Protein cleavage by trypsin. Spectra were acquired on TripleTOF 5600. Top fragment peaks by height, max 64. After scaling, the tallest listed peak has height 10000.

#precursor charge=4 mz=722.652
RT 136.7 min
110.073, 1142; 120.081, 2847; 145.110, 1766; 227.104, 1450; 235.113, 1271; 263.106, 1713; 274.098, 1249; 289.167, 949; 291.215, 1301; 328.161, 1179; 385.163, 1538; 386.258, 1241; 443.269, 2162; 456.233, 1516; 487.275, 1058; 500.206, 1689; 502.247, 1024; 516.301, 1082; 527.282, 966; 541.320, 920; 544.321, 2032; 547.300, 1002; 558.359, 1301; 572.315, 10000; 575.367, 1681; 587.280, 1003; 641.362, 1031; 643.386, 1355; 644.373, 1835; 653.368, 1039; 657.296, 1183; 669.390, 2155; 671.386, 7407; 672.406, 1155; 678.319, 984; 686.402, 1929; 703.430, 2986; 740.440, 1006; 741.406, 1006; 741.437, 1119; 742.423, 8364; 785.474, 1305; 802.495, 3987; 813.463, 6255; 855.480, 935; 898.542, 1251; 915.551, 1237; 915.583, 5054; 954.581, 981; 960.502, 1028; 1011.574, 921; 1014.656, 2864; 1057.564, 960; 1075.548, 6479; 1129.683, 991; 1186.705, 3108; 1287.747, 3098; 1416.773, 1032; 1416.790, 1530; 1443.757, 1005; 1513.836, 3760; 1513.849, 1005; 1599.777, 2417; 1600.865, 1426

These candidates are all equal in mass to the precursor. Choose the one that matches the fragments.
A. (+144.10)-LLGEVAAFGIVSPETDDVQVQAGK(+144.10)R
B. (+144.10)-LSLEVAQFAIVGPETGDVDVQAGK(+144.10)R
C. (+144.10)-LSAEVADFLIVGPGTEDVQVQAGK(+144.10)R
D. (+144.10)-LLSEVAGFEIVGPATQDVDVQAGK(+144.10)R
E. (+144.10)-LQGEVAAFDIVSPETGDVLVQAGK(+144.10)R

E, peptide (+144.10)-LQGEVAAFDIVSPETGDVLVQAGK(+144.10)R.

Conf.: 0.99
Ions assigned: 572.32: b4, 742.42: b6, 671.39: b5, 1075.55: b9, 813.46: b7, 915.58: y7, 802.50: y6, 1186.71: y10, 1287.75: y11, 703.43: y5, 1014.66: y8, 120.08: F immonium, 443.27: b3, 544.32: a4, 686.40: y5-NH3, 644.37: y11++, 145.11: whole tag, 575.37: y4, 1416.79: y12, 227.10: internal-PE, 1600.87: b14, 643.39: a5, 785.47: y6-NH3, 898.54: y7-NH3, 386.26: b2, 653.37: b5-H2O, 1513.85: y13, 1129.68: y9, 1057.56: b9-H2O